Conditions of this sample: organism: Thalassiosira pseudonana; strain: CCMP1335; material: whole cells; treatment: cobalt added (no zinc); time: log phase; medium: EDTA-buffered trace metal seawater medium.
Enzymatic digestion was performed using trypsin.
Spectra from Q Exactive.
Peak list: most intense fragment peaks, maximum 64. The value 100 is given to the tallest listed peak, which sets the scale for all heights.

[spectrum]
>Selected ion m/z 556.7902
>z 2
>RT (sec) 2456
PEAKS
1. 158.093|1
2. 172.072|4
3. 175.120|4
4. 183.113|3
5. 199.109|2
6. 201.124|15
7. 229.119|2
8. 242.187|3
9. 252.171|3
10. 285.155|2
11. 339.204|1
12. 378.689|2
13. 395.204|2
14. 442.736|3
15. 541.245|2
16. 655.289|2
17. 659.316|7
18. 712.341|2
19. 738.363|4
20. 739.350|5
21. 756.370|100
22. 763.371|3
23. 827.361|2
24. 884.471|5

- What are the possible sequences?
  DLKPTYGYR (prob. 0.99)

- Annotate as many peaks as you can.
  158.093 y1-NH3, 175.120 y1, 199.109 internal PT, 201.124 a2, 229.119 b2, 242.187 internal LK, 339.204 b3-H2O, 378.689 y6^2, 395.204 y3, 442.736 y7^2, 541.245 y4-NH3, 659.316 y5, 738.363 y6-H2O, 739.350 y6-NH3, 756.370 y6, 884.471 y7

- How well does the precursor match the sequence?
  The calculated m/z is 556.7904, so the error is -0.3 ppm.